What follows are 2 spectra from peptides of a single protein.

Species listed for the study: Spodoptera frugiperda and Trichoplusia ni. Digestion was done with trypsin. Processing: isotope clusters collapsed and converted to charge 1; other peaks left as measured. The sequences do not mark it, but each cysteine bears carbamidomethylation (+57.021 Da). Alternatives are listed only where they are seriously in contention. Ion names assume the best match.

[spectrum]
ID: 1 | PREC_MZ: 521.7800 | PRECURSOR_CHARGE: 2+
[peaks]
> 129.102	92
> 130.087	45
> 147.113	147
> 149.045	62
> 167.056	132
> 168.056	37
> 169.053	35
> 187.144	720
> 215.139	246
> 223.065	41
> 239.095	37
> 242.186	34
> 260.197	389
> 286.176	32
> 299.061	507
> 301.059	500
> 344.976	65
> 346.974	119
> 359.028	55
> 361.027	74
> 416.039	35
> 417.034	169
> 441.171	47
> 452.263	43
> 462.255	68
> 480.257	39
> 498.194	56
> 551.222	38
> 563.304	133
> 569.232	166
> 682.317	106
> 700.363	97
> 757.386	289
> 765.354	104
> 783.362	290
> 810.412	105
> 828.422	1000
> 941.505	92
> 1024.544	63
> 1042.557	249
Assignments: 129.102 [y1-H2O]; 130.087 [y1-NH3]; 147.113 [y1]; 187.144 [a2]; 215.139 [b2]; 242.186 [y2-H2O]; 260.197 [y2]; 286.176 [b3]; 441.171 [internal HTSD]; 452.263 [a5]; 462.255 [y4]; 480.257 [b5]; 563.304 [y5]; 700.363 [y6]; 757.386 [y7]; 765.354 [b8-H2O]; 783.362 [b8]; 810.412 [y8-H2O]; 828.422 [y8]; 941.505 [y9]; 1042.557 [prec]
Peptide candidates:
#1 TLAGHTSDLK: very strong, 99%

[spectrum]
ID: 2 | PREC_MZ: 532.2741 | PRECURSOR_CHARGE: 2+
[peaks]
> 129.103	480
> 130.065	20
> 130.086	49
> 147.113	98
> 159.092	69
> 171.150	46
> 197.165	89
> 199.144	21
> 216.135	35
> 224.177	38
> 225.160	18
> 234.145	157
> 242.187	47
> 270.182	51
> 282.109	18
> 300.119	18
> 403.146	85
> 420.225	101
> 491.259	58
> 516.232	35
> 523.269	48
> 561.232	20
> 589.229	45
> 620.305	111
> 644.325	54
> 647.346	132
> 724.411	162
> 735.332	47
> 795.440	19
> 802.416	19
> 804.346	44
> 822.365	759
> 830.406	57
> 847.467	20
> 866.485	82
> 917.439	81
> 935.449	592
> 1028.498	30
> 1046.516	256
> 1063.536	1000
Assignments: 129.103 [y1-H2O]; 130.086 [y1-NH3]; 147.113 [y1]; 159.092 [imm(W)]; 216.135 [y2-H2O]; 224.177 [b2-H2O]; 225.160 [b2-NH3]; 234.145 [y2]; 242.187 [b2]; 403.146 [internal SDEA]; 420.225 [y3]; 491.259 [y4]; 523.269 [prec-H2O²⁺]; 620.305 [y5]; 644.325 [b6]; 735.332 [y6]; 802.416 [a7]; 804.346 [y7-H2O]; 822.365 [y7]; 830.406 [b7]; 917.439 [b8]; 935.449 [y8]
Peptide candidates:
#1 KLSDEAWSK: very strong, 99%

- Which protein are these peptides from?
  Ferritin light chain (Fer2LCH, A0A7E5WUT2, Trichoplusia ni).

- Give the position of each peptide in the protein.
  KLSDEAWSK (97-105), TLAGHTSDLK (196-205).

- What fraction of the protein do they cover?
  19 of 231 amino acid residues (8%).